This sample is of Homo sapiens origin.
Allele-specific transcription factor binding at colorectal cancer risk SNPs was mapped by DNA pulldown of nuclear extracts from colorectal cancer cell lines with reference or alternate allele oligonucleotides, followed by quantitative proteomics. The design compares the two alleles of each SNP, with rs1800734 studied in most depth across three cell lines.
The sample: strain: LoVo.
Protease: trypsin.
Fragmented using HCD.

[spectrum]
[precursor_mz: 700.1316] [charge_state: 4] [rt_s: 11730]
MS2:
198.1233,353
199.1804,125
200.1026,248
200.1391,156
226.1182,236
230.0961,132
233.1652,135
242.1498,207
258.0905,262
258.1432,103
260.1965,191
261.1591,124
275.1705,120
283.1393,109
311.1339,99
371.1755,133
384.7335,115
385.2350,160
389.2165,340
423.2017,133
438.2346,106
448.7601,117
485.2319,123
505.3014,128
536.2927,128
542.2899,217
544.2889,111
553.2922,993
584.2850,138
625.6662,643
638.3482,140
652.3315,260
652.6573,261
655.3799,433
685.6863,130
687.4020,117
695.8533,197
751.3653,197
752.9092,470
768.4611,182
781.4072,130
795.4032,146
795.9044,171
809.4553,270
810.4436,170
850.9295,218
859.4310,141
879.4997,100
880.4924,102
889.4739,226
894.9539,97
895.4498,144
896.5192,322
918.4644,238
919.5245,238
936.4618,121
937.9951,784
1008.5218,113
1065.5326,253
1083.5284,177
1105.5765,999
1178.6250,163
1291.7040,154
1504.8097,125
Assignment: (carb)-KQLEILQLAQAQGLDPPTHHFELK
Confidence: 0.90
Modifications: carbamylation on the N-terminus | Chemical formula: C126H201N35O37 | Matched intensity: 42% | Source protein: Coiled-coil and C2 domain-containing protein 1B (CC2D1B, Q5T0F9) | Species: Homo sapiens | Neutral mass: 2796.497 Da | Stretches of unproven order: K1-E4, A11-Q12, G13-D15, P17-E22, L23-K24
Ions assigned: 198.1233 = b3-H2O++; 260.1965 = y2; 283.1393 = b2-NH3; 384.7335 = b6++; 448.7601 = b7++; 505.3014 = b8++; 542.2899 = b4; 544.2889 = y9-H2O++; 553.2922 = y9++; 638.3482 = b5-NH3; 655.3799 = b5; 695.8533 = y12++; 751.3653 = y13-NH3++; 768.4611 = b6; 795.4032 = y14++; 795.9044 = y14++ iso1; 850.9295 = y15-NH3++; 859.4310 = y15++; 879.4997 = b7-NH3; 894.9539 = y16++; 895.4498 = y16++ iso1; 896.5192 = b7; 1008.5218 = y8; 1105.5765 = y9